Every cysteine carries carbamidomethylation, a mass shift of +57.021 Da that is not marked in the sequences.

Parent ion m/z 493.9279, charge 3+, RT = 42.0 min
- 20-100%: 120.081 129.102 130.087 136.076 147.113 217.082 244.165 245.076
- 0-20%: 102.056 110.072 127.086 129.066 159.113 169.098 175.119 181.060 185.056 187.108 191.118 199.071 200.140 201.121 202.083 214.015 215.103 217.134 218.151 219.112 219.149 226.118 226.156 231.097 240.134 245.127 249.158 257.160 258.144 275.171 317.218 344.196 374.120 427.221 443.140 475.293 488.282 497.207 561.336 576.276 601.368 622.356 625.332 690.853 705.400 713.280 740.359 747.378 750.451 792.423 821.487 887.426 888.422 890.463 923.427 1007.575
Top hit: VDEESVAKFTVQK 99%
Modified residues: none; Intensity explained: 42%; Bond coverage: 7 of 12; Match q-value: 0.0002; Source protein: Myosin motor domain-containing protein (DPMN_026642, A0A9D4RDQ0); Organism: Dreissena polymorpha; Precursor neutral mass: 1478.762 Da; Order taken from the database: E3-V6, F9-V11
Interpreted peaks: {"Imm-E": 102.056, "Imm-F": 120.081, "y1-H2O": 129.102, "y1-NH3": 130.087, "y1": 147.113, "a2": 187.108, "b2": 215.103, "y2-H2O": 257.160, "y2-NH3": 258.144, "y2": 275.171, "DEE internal": 374.120, "y5": 622.356, "y12(2+)": 690.853, "y6": 750.451, "y7": 821.487}
Probable second peptide in the scan: FADKNISGSPFVAK (3+, m/z 494.27): y2 218.151, b2 219.112, y3 317.218, y5 561.336, b5 576.276, y8 792.423

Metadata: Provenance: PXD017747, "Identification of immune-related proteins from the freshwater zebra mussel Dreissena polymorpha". Taxonomy: Dreissena polymorpha. The protease here was trypsin. Measurements were performed with Q Exactive HF as the instrument.